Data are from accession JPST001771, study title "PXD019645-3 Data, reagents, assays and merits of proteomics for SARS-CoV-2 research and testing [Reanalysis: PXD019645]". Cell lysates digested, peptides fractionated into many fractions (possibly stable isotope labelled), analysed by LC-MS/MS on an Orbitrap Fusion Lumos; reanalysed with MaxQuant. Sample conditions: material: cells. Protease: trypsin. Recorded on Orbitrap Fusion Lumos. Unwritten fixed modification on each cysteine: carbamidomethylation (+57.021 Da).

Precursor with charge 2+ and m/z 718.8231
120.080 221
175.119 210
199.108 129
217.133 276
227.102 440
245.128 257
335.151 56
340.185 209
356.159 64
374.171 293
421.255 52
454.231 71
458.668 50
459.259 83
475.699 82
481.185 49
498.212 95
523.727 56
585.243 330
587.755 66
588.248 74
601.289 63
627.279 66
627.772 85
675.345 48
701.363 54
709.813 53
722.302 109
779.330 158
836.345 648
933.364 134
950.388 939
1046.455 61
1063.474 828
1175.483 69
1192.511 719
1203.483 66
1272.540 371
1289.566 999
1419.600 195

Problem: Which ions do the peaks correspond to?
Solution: 175.119 -> y1 +R, 335.151 -> y2 +C, 498.212 -> y3 +Y, 585.243 -> y4 +S, 722.302 -> y5 +H, 779.330 -> y6 +G, 836.345 -> y7 +G, 950.388 -> y8 +N, 475.699 -> y8²⁺, 1063.474 -> y9 +L, 1192.511 -> y10 +E, 1289.566 -> y11 +P, 245.128 -> b2 +FP, 374.171 -> b3 +E, 481.185 -> y3-NH3, 933.364 -> y8-NH3, 1046.455 -> y9-NH3, 523.727 -> y9-NH3²⁺, 1175.483 -> y10-NH3, 587.755 -> y10-H2O²⁺, 588.248 -> y10-NH3²⁺, 1272.540 -> y11-NH3, 356.159 -> b3-H2O, 217.133 -> a2, 709.813 -> precursor-H2O²⁺, 199.108 -> internal PE-CO, 227.102 -> internal PE, 340.185 -> internal PEL, 454.231 -> internal PELN, 120.080 -> imm(F)

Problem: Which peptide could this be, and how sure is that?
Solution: {"FPELNGGHSYCR": 0.99}